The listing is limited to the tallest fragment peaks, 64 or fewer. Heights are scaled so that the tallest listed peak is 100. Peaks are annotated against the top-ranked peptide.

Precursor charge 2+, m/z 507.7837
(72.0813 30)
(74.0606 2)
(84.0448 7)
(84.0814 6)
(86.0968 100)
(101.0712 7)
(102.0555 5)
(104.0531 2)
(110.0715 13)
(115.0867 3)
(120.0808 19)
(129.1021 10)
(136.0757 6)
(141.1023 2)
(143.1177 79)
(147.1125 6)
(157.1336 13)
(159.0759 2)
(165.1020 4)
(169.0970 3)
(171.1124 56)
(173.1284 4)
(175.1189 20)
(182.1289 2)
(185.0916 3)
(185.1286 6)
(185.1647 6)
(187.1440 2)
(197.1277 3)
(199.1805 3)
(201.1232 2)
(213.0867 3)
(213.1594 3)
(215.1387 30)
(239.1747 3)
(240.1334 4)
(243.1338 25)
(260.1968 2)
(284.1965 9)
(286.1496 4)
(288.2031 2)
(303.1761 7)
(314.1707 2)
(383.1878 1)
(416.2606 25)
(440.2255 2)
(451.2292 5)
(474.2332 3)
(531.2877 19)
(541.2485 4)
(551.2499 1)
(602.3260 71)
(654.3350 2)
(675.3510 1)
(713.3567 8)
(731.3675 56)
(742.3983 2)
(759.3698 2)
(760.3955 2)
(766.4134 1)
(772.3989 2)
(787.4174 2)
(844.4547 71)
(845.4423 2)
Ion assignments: 72.0813: imm V, 84.0448: imm E-H2O, 86.0968: imm L/I, 101.0712: imm Q, 102.0555: imm E, 143.1177: a2+, 171.1124: b2+, 175.1189: y1+, 185.1647: int(VL-CO), 213.1594: int(VL), 215.1387: int(LE-CO), 243.1338: int(LE), 284.1965: b3+, 286.1496: y2-NH3+, 303.1761: y2+, 314.1707: int(LEA), 416.2606: y3+, 531.2877: y4+, 602.3260: y5+, 713.3567: y6-H2O+, 731.3675: y6+, 844.4547: y7+
Putative peptide: AVLEADIQR
Confidence: 99%
Other contenders: none
Mods: none
Molecular formula: C43H75N13O15
Calculated mass: 1013.5506 Da
Bonds covered: 7 of 8
Protein: Ubiquitin carboxyl-terminal hydrolase (SMACR_04216, A0A8S8ZM33)
Protein's organism: Sordaria macrospora
Measured neutral mass: 1013.553 Da
Order not fixed by the main ion series: A1-V2

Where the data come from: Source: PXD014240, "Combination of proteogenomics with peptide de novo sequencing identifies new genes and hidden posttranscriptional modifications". organism=Sordaria macrospora. Conditions of this sample: strain: R19027 (wild type); genotype: wild type; genome: PRJNA391581; material: mycelium; time: 7 days; medium: BMM liquid medium; method: trypsin digestion, pH 8. Digestion was done with trypsin.